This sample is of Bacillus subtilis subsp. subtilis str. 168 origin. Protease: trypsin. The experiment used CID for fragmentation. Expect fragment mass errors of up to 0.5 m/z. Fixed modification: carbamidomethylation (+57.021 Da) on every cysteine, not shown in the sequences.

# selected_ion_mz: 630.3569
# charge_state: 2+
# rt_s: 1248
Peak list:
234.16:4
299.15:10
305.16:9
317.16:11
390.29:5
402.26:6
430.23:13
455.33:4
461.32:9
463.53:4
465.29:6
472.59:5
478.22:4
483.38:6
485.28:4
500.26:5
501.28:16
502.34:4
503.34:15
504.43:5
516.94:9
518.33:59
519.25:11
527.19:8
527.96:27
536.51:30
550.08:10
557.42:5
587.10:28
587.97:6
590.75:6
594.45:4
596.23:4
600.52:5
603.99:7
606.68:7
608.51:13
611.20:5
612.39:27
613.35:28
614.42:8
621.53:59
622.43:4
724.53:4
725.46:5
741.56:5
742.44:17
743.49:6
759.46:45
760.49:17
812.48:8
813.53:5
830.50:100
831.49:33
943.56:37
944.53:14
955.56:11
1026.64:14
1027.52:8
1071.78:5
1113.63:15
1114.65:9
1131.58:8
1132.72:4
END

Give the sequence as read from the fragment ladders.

Neutral mass 1258.699 Da (precursor m/z 630.3569, 2+).

y series | from C-terminus | start H2O + H+ (19.018):
y2 234.16: +215.14 = a gap that may be K/Q + S, or N + T (this step gives no order)
y3 305.16: +71.00 = A
y4 461.32: +156.16 = R
y5 518.33: +57.01 = G
y7 759.46: +241.13 = a gap that may be K/Q + L/I (this step gives no order)
y8 830.50: +71.04 = A
y9 943.56: +113.06 = L/I
y10 1071.78: +128.22 = K/Q
Difference between MH+ and the last y ion: 187.93 = a gap that may be G + M, or S + T (this step gives no order)

Starting from a proton (1.007), the b series reads from the N-terminus:
b ion 317.16: +316.15 = a gap that may be C(+57.02) + R (this step gives no order)
b ion 430.23: +113.07 = L/I
b ion 501.28: +71.05 = A
b ion 742.44: +241.16 = a gap that may be K/Q + L/I (this step gives no order)
b ion 955.56: +213.12 = a gap that may be G + R, or N + V (this step gives no order)
b ion 1026.64: +71.08 = A
b ion 1113.63: +86.99 = S
The last b ion falls 128.07 short of MH+ minus water, which corresponds to K/Q

These steps get as far as [gap 187.93](K/Q)LA[gap 241.16]GRAS(K/Q), leaving the gaps open. I and L are not distinguished.

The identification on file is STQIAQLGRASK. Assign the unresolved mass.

Gap 187.93 -> ST (188.080)
Gap 241.16 -> QL (241.143)
The peptide's calculated mass is 1258.699 Da.

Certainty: 99%
Annotated peaks:
234.16,y2+
299.15,b3-H2O+
305.16,y3+
317.16,b3+
402.26,a4+
430.23,b4+
461.32,y4+
483.38,b5-H2O+
500.26,y5-H2O+
501.28,b5+
502.34,b5+ M+1
518.33,y5+
519.25,y5+ M+1
536.51,y10++
587.10,y11++
612.39,b6-NH3+
613.35,y6-H2O+
621.53,precursor-H2O++
724.53,b7-H2O+
725.46,b7-NH3+
741.56,y7-H2O+
742.44,b7+
743.49,b7+ M+1
759.46,y7+
760.49,y7+ M+1
812.48,y8-H2O+
830.50,y8+
831.49,y8+ M+1
943.56,y9+
944.53,y9+ M+1
955.56,b9+
1026.64,b10+
1027.52,b10+ M+1
1071.78,y10+
1113.63,b11+
1114.65,b11+ M+1